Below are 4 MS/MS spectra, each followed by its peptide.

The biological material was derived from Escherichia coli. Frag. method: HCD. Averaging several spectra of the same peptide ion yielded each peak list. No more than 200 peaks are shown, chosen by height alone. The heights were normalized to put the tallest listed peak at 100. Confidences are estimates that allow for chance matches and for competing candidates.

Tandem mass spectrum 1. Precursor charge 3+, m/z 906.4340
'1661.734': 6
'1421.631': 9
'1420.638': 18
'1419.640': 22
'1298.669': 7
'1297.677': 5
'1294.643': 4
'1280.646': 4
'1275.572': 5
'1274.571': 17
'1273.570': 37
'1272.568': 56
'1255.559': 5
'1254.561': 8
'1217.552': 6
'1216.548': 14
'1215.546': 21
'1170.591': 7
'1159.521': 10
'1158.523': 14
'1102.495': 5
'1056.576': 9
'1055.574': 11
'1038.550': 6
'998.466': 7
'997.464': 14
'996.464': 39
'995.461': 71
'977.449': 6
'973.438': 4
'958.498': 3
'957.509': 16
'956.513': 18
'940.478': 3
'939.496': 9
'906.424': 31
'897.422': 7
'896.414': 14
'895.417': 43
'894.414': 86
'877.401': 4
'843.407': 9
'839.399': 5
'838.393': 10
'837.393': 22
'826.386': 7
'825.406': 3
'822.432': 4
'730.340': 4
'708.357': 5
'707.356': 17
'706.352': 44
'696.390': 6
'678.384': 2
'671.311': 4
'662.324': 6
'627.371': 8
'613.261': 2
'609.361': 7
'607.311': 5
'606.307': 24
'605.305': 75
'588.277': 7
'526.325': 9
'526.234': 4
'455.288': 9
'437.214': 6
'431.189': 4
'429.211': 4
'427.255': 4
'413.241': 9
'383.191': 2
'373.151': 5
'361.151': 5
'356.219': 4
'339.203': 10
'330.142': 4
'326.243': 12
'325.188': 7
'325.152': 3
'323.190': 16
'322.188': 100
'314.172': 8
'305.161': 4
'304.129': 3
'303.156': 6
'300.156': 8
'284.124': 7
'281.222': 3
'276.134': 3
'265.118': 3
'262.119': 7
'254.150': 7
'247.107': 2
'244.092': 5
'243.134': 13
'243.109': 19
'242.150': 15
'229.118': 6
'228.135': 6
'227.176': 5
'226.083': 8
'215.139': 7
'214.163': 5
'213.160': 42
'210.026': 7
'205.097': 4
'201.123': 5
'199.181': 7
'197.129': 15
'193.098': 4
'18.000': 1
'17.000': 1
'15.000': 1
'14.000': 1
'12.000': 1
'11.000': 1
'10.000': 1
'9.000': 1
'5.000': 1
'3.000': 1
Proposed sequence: VLIEATSNQVN[Deamidated]QFGGYTGMTPADFR
Chance of being right: 95%
Next best: nothing close
Matched peaks:
m/z 322.188: y2
m/z 894.414: y8
m/z 605.305: y5
m/z 995.461: y9
m/z 1272.568: y12
m/z 706.352: y6
m/z 895.417: y8 M+1
m/z 213.160: b2
m/z 996.464: y9 M+1
m/z 1273.570: y12 M+1
m/z 906.424: p^3+
m/z 606.307: y5 M+1
m/z 1419.640: y13
m/z 837.393: y7
m/z 1215.546: y11
m/z 243.109: int NQ
m/z 956.513: b9
m/z 1420.638: y13 M+1
m/z 1274.571: y12 M+2
m/z 707.356: y6 M+1
m/z 323.190: y2 M+1
m/z 957.509: b9 M+1
m/z 1158.523: y10
m/z 997.464: y9 M+2
m/z 896.414: y8 M+2
m/z 1216.548: y11 M+1
m/z 243.134: int IE
m/z 326.243: b3
m/z 1055.574: b10
m/z 838.393: y7 M+1
m/z 1159.521: y10 M+1
m/z 526.325: b5
m/z 455.288: b4
m/z 1056.576: b10 M+1
m/z 1421.631: y13 M+2
m/z 627.371: b6
m/z 314.172: int IEA
m/z 1254.561: y12-18
m/z 609.361: b6-18
m/z 588.277: y5-17
m/z 1170.591: b11
m/z 262.119: int FGG
m/z 897.422: y8 M+3
m/z 284.124: int PAD
m/z 215.139: int IE-28
m/z 1298.669: b12
m/z 998.466: y9 M+3
m/z 199.181: int LI-28
m/z 1217.552: y11 M+2
m/z 437.214: y3
m/z 228.135: int QV
m/z 696.390: b7-18
m/z 977.449: y9-18
m/z 1038.550: b10-17
m/z 303.156: y5^2+
m/z 1255.559: y12-18 M+1
m/z 227.176: int LI
m/z 607.311: y5 M+2
m/z 839.399: y7 M+2
m/z 214.163: b2 M+1
m/z 1275.572: y12 M+3
m/z 244.092: int N[Deamidated]Q
m/z 708.357: y6 M+2
m/z 427.255: int LIEA
m/z 356.219: int LIE
m/z 1280.646: b12-18
m/z 205.097: int FG
m/z 305.161: y2-17
m/z 330.142: int SNQ
m/z 429.211: int SNQV
m/z 431.189: int TSNQ
m/z 958.498: b9 M+2
m/z 265.118: int YT
m/z 276.134: int QF
m/z 247.107: int YT-18

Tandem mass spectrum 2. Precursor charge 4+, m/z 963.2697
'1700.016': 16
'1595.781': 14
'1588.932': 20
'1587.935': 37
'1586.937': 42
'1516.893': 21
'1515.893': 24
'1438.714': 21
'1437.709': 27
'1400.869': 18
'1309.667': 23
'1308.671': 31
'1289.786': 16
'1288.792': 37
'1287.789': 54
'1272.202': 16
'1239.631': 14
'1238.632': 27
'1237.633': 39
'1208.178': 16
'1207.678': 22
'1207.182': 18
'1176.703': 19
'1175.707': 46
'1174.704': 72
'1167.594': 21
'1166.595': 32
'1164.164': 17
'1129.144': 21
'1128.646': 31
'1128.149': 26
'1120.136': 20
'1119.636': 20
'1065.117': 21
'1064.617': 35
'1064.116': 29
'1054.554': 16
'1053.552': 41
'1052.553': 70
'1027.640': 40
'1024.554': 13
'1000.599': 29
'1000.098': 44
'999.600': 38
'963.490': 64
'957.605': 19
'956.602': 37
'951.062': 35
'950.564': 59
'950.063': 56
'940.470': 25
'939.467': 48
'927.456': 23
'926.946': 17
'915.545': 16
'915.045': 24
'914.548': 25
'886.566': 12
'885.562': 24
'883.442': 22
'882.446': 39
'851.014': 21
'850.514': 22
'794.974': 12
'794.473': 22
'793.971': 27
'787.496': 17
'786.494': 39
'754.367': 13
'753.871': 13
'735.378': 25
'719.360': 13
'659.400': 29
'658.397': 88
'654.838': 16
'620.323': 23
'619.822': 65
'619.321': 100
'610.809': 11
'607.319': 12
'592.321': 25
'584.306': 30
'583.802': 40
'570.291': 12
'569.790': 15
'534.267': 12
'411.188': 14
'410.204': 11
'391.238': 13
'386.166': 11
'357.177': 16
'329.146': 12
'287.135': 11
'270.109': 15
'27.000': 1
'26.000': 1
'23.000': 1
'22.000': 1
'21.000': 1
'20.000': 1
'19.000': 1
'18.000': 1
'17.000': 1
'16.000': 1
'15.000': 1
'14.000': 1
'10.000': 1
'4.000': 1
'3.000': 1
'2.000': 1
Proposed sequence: VAALHDQFGINAAESAQEVAQIADIIFAAVKPGIMIK
Chance of being right: 99%
Next best: nothing close
Matched peaks:
m/z 619.321: b12^2+
m/z 658.397: y6
m/z 1174.704: y11
m/z 1052.553: b10
m/z 619.822: b12^2+ M+1
m/z 950.564: y18^2+ M+1
m/z 950.063: y18^2+
m/z 1287.789: y12
m/z 939.467: b9
m/z 1175.707: y11 M+1
m/z 1000.098: y19^2+ M+1
m/z 1586.937: y15
m/z 1053.552: b10 M+1
m/z 1027.640: y10
m/z 583.802: b11^2+
m/z 882.446: b8
m/z 786.494: y7
m/z 1237.633: b12
m/z 999.600: y19^2+
m/z 1587.935: y15 M+1
m/z 956.602: y9
m/z 1288.792: y12 M+1
m/z 1064.617: y20^2+ M+1
m/z 951.062: y18^2+ M+2
m/z 1166.595: b11
m/z 1128.646: y21^2+ M+1
m/z 1308.671: b13
m/z 584.306: b11^2+ M+1
m/z 659.400: y6 M+1
m/z 1000.599: y19^2+ M+2
m/z 1064.116: y20^2+
m/z 1238.632: b12 M+1
m/z 793.971: y15^2+
m/z 1437.709: b14
m/z 1128.149: y21^2+
m/z 735.378: b7
m/z 914.548: y17^2+
m/z 940.470: b9 M+1
m/z 885.562: y8
m/z 915.045: y17^2+ M+1
m/z 1515.893: y14
m/z 620.323: b12^2+ M+2
m/z 927.456: b18^2+ M+1
m/z 1309.667: b13 M+1
m/z 1207.678: y23^2+ M+1
m/z 850.514: y16^2+
m/z 794.473: y15^2+ M+1
m/z 883.442: b8 M+1
m/z 1065.117: y20^2+ M+2
m/z 1516.893: y14 M+1
m/z 1167.594: b11 M+1
m/z 1438.714: b14 M+1
m/z 1129.144: y21^2+ M+2
m/z 851.014: y16^2+ M+1
m/z 1588.932: y15 M+2
m/z 1119.636: y21-17^2+
m/z 1120.136: y21-17^2+ M+1
m/z 957.605: y9 M+1
m/z 1176.703: y11 M+2
m/z 1207.182: y23^2+
m/z 1400.869: y13
m/z 926.946: b18^2+
m/z 787.496: y7 M+1
m/z 915.545: y17^2+ M+2
m/z 357.177: int QEV
m/z 1700.016: y16
m/z 1289.786: y12 M+2
m/z 1208.178: y23^2+ M+2
m/z 654.838: b13^2+
m/z 1054.554: b10 M+2
m/z 1239.631: b12 M+2
m/z 1595.781: b16
m/z 753.871: b15-18^2+
m/z 1024.554: a10
m/z 391.238: y3
m/z 754.367: b15-18^2+ M+1
m/z 719.360: b14^2+
m/z 329.146: int AQE
m/z 607.319: b6
m/z 794.974: y15^2+ M+2
m/z 886.566: y8 M+1
m/z 386.166: int NAAE
m/z 287.135: int SAQ
m/z 610.809: b12-17^2+

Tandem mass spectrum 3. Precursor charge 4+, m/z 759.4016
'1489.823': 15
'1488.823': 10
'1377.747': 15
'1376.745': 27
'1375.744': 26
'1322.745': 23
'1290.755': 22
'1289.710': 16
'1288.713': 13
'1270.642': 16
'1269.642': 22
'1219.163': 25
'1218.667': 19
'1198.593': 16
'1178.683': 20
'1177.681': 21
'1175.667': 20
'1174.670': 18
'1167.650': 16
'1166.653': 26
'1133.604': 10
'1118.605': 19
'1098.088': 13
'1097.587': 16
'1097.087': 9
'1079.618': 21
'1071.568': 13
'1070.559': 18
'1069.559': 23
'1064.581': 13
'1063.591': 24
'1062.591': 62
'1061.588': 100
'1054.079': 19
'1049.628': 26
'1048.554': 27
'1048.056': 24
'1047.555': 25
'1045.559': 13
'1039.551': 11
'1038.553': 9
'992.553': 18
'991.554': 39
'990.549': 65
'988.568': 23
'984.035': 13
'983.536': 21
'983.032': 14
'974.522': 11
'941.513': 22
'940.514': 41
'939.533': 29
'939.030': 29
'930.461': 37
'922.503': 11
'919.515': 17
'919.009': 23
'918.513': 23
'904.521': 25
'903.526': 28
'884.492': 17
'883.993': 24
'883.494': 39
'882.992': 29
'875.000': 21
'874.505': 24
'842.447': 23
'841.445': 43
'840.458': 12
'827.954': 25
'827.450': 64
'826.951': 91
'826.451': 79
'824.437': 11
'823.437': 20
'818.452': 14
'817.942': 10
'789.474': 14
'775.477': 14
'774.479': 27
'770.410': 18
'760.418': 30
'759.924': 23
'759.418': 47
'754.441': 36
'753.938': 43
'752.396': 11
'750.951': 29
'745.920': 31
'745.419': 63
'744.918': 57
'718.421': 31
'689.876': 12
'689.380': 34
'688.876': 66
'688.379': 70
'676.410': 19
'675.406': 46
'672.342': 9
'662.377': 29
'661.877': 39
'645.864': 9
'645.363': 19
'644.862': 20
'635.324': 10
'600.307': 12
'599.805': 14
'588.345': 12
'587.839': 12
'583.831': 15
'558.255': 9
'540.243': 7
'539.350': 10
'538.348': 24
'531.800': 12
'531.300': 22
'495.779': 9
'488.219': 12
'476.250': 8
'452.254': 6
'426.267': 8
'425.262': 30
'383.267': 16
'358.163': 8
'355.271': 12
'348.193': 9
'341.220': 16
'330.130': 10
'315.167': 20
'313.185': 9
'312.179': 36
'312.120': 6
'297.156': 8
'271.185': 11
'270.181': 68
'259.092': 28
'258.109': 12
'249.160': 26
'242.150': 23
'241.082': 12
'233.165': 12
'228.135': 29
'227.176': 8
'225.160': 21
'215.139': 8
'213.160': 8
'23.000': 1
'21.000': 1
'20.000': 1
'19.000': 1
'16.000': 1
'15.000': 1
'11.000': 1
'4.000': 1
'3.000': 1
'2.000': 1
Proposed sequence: VAVIGGGN[Deamidated]TAVEEALYLSN[Deamidated]IASEVHLIHR
Chance of being right: 99%
Next best: nothing close
Matched peaks:
m/z 1061.588: y9
m/z 826.951: y14^2+
m/z 270.181: b3
m/z 990.549: y8
m/z 827.450: y14^2+ M+1
m/z 745.419: y13^2+
m/z 1062.591: y9 M+1
m/z 675.406: y5
m/z 841.445: b10
m/z 940.514: b11
m/z 883.494: y15^2+
m/z 991.554: y8 M+1
m/z 312.179: y2
m/z 745.920: y13^2+ M+1
m/z 425.262: y3
m/z 228.135: int IGG
m/z 259.092: int EE
m/z 903.526: y7
m/z 1376.745: y12
m/z 774.479: y6
m/z 904.521: y7 M+1
m/z 827.954: y14^2+ M+2
m/z 538.348: y4
m/z 874.505: y15-18^2+
m/z 883.993: y15^2+ M+1
m/z 1063.591: y9 M+2
m/z 842.447: b10 M+1
m/z 1069.559: b12
m/z 531.300: y9^2+
m/z 941.513: b11 M+1
m/z 1269.642: b14
m/z 983.536: y17^2+
m/z 875.000: y15-18^2+ M+1
m/z 1175.667: y10 M+1
m/z 823.437: b10-18
m/z 676.410: y5 M+1
m/z 1174.670: y10
m/z 1070.559: b12 M+1
m/z 770.410: b9
m/z 992.553: y8 M+2
m/z 884.492: y15^2+ M+2
m/z 383.267: b4
m/z 1289.710: y11
m/z 1270.642: b14 M+1
m/z 1097.587: y19^2+
m/z 341.220: int AVIG
m/z 1198.593: b13
m/z 1377.747: y12 M+1
m/z 1489.823: y13
m/z 775.477: y6 M+1
m/z 818.452: y14-17^2+
m/z 984.035: y17^2+ M+1
m/z 1064.581: y9 M+3
m/z 1098.088: y19^2+ M+1
m/z 1071.568: b12 M+2
m/z 531.800: y9^2+ M+1
m/z 355.271: a4
m/z 241.082: int EE-18
m/z 587.839: y10^2+
m/z 588.345: y10^2+ M+1
m/z 922.503: y26^3+
m/z 271.185: b3 M+1
m/z 752.396: b9-18
m/z 824.437: b10-18 M+1
m/z 974.522: y17-18^2+
m/z 1039.551: y18-17^2+
m/z 539.350: y4 M+1
m/z 817.942: y14-18^2+
m/z 330.130: int EEA
m/z 313.185: y2 M+1
m/z 348.193: int ALY
m/z 495.779: y8^2+
m/z 426.267: y3 M+1
m/z 213.160: int VI
m/z 358.163: int VEE
m/z 227.176: int LI
m/z 452.254: y7^2+
m/z 312.120: int EEA-18

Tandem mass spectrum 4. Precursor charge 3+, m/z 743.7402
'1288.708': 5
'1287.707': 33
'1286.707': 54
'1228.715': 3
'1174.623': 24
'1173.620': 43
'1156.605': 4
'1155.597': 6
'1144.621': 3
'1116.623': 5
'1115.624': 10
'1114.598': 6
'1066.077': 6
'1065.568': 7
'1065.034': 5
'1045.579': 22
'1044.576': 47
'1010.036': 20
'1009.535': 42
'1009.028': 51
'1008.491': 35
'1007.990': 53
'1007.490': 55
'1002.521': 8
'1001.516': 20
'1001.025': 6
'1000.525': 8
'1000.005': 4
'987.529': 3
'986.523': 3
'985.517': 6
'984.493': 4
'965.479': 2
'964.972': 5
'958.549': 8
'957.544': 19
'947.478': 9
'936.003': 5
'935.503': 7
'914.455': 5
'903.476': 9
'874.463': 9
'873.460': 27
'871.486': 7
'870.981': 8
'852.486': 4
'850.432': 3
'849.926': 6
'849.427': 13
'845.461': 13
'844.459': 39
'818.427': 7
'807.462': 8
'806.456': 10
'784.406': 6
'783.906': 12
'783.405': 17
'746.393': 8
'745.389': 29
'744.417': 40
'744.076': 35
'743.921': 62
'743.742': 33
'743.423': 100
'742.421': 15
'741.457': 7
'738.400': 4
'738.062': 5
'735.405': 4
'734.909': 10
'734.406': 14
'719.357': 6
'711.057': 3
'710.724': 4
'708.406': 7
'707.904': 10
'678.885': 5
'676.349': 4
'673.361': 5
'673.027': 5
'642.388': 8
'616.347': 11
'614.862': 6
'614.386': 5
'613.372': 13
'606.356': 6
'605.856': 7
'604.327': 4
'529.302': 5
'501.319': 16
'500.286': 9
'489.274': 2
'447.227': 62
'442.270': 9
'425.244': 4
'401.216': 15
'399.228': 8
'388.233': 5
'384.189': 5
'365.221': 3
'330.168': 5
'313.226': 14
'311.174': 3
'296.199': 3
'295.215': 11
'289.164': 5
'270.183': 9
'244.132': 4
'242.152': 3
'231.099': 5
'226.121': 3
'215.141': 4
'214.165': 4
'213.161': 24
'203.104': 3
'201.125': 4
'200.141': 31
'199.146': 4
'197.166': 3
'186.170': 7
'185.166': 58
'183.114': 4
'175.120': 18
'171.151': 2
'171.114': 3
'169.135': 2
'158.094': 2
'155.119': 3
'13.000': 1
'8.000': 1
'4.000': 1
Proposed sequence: VIFEIRDNKLQMELVPER
Chance of being right: 99%
Next best: nothing close
Matched peaks:
m/z 185.166: a2
m/z 1009.028: y16^2+
m/z 1009.535: y16^2+ M+1
m/z 744.417: p^3+ M+2
m/z 744.076: p^3+ M+1
m/z 743.742: p^3+
m/z 213.161: b2
m/z 1010.036: y16^2+ M+2
m/z 1001.516: y8
m/z 175.120: y1
m/z 401.216: y3
m/z 613.372: y5
m/z 1115.624: b9
m/z 500.286: y4
m/z 1000.525: y16-17^2+
m/z 1002.521: y8 M+1
m/z 870.981: y14^2+
m/z 186.170: a2 M+1
m/z 935.503: y15^2+
m/z 871.486: y14^2+ M+1
m/z 605.856: b10-18^2+
m/z 1065.568: y17^2+
m/z 614.862: b10^2+
m/z 1001.025: y16-17^2+ M+1
m/z 1114.598: y9
m/z 1066.077: y17^2+ M+1
m/z 606.356: b10-18^2+ M+1
m/z 936.003: y15^2+ M+1
m/z 1116.623: b9 M+1
m/z 614.386: y5 M+1
m/z 678.885: b11^2+
m/z 738.062: p-17^3+
m/z 384.189: y3-17
m/z 673.361: y16^3+ M+1
m/z 673.027: y16^3+
m/z 984.493: y8-17
m/z 738.400: p-17^3+ M+1
m/z 710.724: y17^3+
m/z 214.165: b2 M+1
m/z 987.529: b8
m/z 711.057: y17^3+ M+1
m/z 1228.715: b10
m/z 489.274: b4
m/z 158.094: y1-17